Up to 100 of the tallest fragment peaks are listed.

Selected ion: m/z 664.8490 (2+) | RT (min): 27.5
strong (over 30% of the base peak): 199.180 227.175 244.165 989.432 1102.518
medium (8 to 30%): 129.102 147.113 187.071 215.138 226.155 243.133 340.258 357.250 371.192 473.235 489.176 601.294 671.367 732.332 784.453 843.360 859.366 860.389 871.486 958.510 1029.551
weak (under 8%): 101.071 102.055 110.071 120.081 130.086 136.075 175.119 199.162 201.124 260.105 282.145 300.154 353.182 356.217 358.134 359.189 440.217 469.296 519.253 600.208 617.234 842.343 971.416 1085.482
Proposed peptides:
#1 LILEQMQNDPK - near certain, 99%
PTMs: none
Chemical formula: C57H97N15O19S
Calculated mass: 1327.6806 Da
Error: +2.2 ppm
Explained intensity: 78%
Cleavages seen: 9 of 10
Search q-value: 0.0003
Observed mass: 1327.683 Da
Peak identities: 147.113 (y1) | 244.165 (y2) | 359.189 (y3) | 473.235 (y4) | 601.294 (y5) | 732.332 (y6) | 860.389 (y7) | 989.432 (y8) | 1102.518 (y9) | 227.175 (b2) | 340.258 (b3) | 469.296 (b4) | 129.102 (y1-H2O) | 130.086 (y1-NH3) | 226.155 (y2-H2O) | 843.360 (y7-NH3) | 971.416 (y8-H2O) | 1085.482 (y9-NH3) | 199.180 (a2) | 215.138 (internal-LE-CO) | 243.133 (internal-LE) | 260.105 (internal-QM) | 353.182 (internal-LEQ-H2O) | 356.217 (internal-ILE) | 358.134 (internal-QND) | 371.192 (internal-LEQ) | 489.176 (internal-MQND) | 101.071 (imm. Q) | 102.055 (imm. E)

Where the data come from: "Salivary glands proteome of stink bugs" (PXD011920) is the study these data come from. Proteins were digested with trypsin. Spectrometer: Q Exactive Plus.